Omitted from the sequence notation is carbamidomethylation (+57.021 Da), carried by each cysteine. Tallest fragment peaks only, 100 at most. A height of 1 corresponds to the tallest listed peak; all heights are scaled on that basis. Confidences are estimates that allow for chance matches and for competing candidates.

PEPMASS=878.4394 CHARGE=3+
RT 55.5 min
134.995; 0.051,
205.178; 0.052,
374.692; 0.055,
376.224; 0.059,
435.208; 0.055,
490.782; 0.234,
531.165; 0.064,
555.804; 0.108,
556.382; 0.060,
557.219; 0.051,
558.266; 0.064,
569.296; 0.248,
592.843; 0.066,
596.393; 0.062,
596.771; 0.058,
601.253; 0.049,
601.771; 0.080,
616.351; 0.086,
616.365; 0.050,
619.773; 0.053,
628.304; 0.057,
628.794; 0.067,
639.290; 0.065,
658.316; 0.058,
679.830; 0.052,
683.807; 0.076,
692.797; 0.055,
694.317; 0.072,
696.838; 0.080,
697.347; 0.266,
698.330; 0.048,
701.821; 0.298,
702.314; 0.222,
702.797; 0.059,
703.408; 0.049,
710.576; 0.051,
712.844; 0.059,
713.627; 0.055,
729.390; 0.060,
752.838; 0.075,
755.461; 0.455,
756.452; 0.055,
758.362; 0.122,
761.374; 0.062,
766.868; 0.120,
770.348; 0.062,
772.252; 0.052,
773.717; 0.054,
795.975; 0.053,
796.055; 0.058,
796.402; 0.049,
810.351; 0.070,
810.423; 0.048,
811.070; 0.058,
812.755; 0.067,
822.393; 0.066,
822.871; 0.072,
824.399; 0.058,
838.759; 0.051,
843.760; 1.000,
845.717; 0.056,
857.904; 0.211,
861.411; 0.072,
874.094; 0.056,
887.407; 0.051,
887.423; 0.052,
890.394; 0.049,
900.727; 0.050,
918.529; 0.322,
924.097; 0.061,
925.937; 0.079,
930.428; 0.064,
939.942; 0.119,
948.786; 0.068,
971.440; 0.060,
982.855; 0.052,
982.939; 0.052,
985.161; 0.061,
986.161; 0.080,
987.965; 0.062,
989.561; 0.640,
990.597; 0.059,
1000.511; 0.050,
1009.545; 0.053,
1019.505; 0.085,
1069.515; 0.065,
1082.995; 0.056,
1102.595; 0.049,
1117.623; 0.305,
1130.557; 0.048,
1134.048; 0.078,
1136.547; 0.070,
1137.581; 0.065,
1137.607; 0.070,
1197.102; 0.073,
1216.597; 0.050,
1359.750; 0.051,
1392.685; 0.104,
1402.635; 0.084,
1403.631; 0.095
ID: KEEENASVIDSAELQAYPALVVEK via the M+1 peak
Est. probability: 0.80
Other candidates: none of these (0.20)
Measured neutral mass: 2632.296 Da (M+1 peak)
Marked peaks: 435.21 -> b8-H2O 2+; 558.27 -> b10 2+; 601.77 -> b11 2+; 628.30 -> b12-H2O 2+; 628.79 -> b12-NH3 2+; 701.82 -> b13 2+; 755.46 -> y7; 758.36 -> b14 2+; 822.39 -> b15 2+; 857.90 -> b16 2+; 887.41 -> b8; 918.53 -> y8; 930.43 -> b17-H2O 2+; 987.97 -> b18 2+; 989.56 -> y9; 1117.62 -> y10; 1359.75 -> y12; 1402.64 -> b13; 1403.63 -> b13 isotope

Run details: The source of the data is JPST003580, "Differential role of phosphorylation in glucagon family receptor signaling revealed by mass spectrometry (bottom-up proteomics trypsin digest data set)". Sample organism: Homo sapiens. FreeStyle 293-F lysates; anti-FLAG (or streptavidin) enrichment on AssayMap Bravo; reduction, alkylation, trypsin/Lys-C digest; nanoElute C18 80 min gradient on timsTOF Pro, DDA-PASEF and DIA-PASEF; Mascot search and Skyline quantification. Recorded for this sample: strain: FreeStyle 293-F; material: cells; treatment: vehicle (DMSO); time: 10 min. The proteins had been digested by trypsin.